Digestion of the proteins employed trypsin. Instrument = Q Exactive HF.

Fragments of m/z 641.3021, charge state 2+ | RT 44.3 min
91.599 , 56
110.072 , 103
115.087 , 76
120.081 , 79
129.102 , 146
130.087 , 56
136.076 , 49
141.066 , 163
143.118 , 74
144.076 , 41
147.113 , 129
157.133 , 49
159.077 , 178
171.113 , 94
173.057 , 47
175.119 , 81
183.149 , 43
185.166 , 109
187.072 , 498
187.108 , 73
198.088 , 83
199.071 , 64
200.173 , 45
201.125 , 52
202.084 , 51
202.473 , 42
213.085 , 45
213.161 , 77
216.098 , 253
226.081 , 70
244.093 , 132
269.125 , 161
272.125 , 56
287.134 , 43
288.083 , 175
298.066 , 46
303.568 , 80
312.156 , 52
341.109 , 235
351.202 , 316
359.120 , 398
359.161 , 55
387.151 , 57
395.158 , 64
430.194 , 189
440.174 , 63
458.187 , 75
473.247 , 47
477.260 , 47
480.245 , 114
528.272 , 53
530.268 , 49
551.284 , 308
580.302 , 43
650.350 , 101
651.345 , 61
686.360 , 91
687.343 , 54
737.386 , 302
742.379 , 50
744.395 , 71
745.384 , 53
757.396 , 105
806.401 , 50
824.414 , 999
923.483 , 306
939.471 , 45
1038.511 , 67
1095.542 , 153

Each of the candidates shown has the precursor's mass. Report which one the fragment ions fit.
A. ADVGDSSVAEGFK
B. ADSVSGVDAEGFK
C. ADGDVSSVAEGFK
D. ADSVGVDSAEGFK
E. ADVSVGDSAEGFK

Result: C, ADGDVSSVAEGFK. Ion types: b and y; matched: 10 for A, 6 for B, 14 for C, 7 for D and 6 for E.

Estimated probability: 99%
Annotated peaks: y_1 +K 147.113, y_3 +GF 351.202, y_4 +E 480.245, y_5 +A 551.284, y_6 +V 650.350, y_7 +S 737.386, y_8 +S 824.414, y_9 +V 923.483, y_10 +D 1038.511, y_11 +G 1095.542, b_2 +AD 187.072, b_3 +G 244.093, b_4 +D 359.120, b_5 +V 458.187, y_1-H2O 129.102, y_1-NH3 130.087, y_8-H2O 806.401, b_3-H2O 226.081, b_4-H2O 341.109, b_5-H2O 440.174, a_2 159.077, a_3 216.098, a_5 430.194, int VA-CO 143.118, int VA 171.113, int DG 173.057, int VS 187.108, int GDV 272.125, int DGD 288.083, int DGDV 387.151, Imm-F 120.081